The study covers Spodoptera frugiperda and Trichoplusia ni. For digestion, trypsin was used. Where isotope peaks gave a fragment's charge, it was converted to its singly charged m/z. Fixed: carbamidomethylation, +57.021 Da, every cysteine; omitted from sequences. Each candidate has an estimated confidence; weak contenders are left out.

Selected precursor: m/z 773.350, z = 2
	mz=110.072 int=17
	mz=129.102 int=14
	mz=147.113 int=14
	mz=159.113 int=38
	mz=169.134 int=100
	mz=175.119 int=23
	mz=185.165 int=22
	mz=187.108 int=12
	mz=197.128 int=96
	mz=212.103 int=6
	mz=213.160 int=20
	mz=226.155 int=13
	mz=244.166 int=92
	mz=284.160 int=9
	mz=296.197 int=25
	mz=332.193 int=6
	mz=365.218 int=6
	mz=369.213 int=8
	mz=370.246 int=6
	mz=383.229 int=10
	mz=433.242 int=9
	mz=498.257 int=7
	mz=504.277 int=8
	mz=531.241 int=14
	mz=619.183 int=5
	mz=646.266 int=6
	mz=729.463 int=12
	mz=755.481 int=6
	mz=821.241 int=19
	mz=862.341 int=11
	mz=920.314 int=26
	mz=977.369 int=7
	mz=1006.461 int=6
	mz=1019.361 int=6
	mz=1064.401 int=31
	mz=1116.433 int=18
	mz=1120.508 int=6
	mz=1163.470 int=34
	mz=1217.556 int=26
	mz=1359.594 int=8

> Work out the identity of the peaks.
y1 147.113
y2 244.166
y5 531.241
y6 646.266
y8 862.341
y9 977.369
y10 1064.401
y11 1163.470
y13 1359.594
b2 187.108
b3 284.160
b4 383.229
y1-18 129.102
y2-18 226.155
b4-18 365.218
a2 159.113
internal VPV 296.197
internal PVVSD 498.257

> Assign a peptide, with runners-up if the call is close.
SVPVVSDSEDGDDPK
Est. probability: 0.99